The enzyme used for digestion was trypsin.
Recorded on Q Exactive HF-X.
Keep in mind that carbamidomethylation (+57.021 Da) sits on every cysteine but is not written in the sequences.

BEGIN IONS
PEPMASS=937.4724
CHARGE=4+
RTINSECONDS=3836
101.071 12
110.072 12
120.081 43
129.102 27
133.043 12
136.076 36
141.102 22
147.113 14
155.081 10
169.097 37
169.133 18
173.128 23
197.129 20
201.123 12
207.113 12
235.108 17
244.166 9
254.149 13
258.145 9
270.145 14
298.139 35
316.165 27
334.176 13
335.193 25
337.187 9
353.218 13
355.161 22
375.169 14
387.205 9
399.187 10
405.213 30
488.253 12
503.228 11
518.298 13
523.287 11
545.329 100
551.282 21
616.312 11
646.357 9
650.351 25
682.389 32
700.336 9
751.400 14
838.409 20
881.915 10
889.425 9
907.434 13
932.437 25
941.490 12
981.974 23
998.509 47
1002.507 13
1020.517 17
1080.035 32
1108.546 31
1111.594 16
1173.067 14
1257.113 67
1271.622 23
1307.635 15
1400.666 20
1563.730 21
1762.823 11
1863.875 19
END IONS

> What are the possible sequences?
FSVAIQTCLITPAEGPVVTAQYECLGCVHPISTK, confident

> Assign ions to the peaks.
147.11 is y1, 335.19 is y3, 545.33 is y5, 682.39 is y6, 941.49 is y8, 998.51 is y9, 1111.59 is y10, 1271.62 is y11, 1400.67 is y12, 1563.73 is y13, 1762.82 is y15, 881.92 is y15^2, 1863.88 is y16, 932.44 is y16^2, 981.97 is y17^2, 1080.04 is y19^2, 1108.55 is y20^2, 1173.07 is y21^2, 1257.11 is y23^2, 838.41 is y23^3, 1307.64 is y24^2, 235.11 is b2, 334.18 is b3, 405.21 is b4, 518.30 is b5, 646.36 is b6, 907.43 is b8, 1020.52 is b9, 129.10 is y1-H2O, 316.17 is b3-H2O, 387.21 is b4-H2O, 889.43 is b8-H2O, 1002.51 is b9-H2O, 207.11 is a2, 141.10 is int(PA-CO), 155.08 is int(GP), 169.10 is int(PA), 169.13 is int(PV-CO), 173.13 is int(VT-CO), 197.13 is int(PV), 201.12 is int(VT), 254.15 is int(GPV), 258.15 is int(SVA), 270.15 is int(TPA), 298.14 is int(PAE), 353.22 is int(GPVV), 355.16 is int(PAEG), 375.17 is int(TCL), 399.19 is int(TPAE), 488.25 is int(TCLI), 503.23 is int(IQTC), 551.28 is int(PAEGPV), 101.07 is imm. Q, 110.07 is imm. H, 120.08 is imm. F, 133.04 is imm. C(cam), 136.08 is imm. Y

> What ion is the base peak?
The ion observed at m/z 545.329 is y5. It represents the last 5 residues (PISTK), charge 1+.

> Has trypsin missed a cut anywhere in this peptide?
The peptide contains none.